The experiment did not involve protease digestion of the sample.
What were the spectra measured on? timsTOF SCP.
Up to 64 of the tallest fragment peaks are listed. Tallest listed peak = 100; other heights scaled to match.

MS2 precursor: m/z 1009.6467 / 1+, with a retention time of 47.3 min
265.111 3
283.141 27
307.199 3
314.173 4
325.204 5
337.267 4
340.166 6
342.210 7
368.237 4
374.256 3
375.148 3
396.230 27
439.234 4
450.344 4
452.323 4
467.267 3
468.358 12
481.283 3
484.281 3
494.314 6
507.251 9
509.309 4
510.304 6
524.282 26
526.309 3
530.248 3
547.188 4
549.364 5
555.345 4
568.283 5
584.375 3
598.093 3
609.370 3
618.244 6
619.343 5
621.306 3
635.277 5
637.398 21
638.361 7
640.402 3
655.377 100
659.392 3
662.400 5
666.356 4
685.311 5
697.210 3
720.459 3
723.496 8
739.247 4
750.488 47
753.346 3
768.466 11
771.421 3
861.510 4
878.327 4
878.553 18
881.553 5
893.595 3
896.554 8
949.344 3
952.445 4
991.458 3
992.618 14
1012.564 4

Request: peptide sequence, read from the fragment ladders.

The precursor is at m/z 1009.6467, its charge is 1+, and its neutral mass is 1008.639 Da.

y ions, from the C-terminus, starting at water plus a proton (19.018):
y 655.377: +636.359 = a gap of unknown composition
y 768.466: +113.089 = L/I
y 881.553: +113.087 = L/I
Step from the final y ion to the whole peptide (MH+): 128.09 = K

b series | from N-terminus | start H+ (1.007):
b 452.323: +451.316 = a gap of unknown composition
b 637.398: +185.075 = a gap, perhaps A + N, or G + Q
b 750.488: +113.090 = L/I
b 878.553: +128.065 = Q
Step from the final b ion to the whole peptide (MH+ - H2O): 113.08 = L/I

Between the cleavages of b 452.323 and y 655.377, by the precursor mass: 97.05 = P

Reading, N- to C-terminus: KLLP{185.075}LQL (unresolved stretches are given as masses). Leu and Ile weigh the same, so both are written L.

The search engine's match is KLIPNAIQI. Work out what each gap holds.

- NA: calculated 185.080, observed 185.075
Total: 1008.633 Da calculated, 1008.639 Da from the precursor.

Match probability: 0.99
Peak identities: 283.141 [int(PNA)], 396.230 [int(IPNA)], 452.323 [b4], 524.282 [int(PNAIQ)], 637.398 [b6], 638.361 [y6-17], 655.377 [y6], 750.488 [b7], 768.466 [y7], 861.510 [b8-17], 878.553 [b8], 881.553 [y8], 992.618 [prec-17]